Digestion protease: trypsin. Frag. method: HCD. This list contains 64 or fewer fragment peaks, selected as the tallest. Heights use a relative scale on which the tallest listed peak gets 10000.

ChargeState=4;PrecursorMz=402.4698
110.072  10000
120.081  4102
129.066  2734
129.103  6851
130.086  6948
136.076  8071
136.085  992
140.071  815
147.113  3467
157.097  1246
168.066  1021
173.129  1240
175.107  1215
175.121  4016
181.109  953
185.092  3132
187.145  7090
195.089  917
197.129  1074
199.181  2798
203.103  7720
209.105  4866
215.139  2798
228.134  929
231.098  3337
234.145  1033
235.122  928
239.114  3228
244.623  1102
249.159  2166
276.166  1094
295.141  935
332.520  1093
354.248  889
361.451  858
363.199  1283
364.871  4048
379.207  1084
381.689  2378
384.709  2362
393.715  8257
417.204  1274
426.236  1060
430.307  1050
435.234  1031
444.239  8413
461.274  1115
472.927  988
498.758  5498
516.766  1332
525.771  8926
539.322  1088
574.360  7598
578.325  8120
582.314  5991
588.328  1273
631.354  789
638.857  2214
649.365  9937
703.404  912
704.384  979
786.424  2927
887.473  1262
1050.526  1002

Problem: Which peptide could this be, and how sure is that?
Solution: GATTLIYTHASSKTR (confidence 0.98)

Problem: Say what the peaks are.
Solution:
ion	m/z
Imm-H	110.072
y6	649.365
y9(2+)	525.771
b5	444.239
y7(2+)	393.715
y5	578.325
Imm-Y	136.076
int(TT)	203.103
int(TL-CO)	187.145
y10(2+)	582.314
int(HA)	209.105
y1	175.121
int(TH)	239.114
int(TT-H2O)	185.092
y7	786.424
int(TL)	215.139
b2	129.066
y7-H2O(2+)	384.709
y11(2+)	638.857
y9-H2O(2+)	516.766
y8	887.473
int(TT-CO)	175.107
y2	276.166
b6-H2O	539.322
int(TL-H2O)	197.129
y11(3+)	426.236
y8-H2O(2+)	435.234
y9	1050.526
int(HA-CO)	181.109
y6-H2O	631.354

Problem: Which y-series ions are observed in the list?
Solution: y1, y2, y5, y6, y7, y8, y9, y10 and y11.

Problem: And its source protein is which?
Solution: Lipase member H (LIPH, Q8WWY8), residues 111 to 125.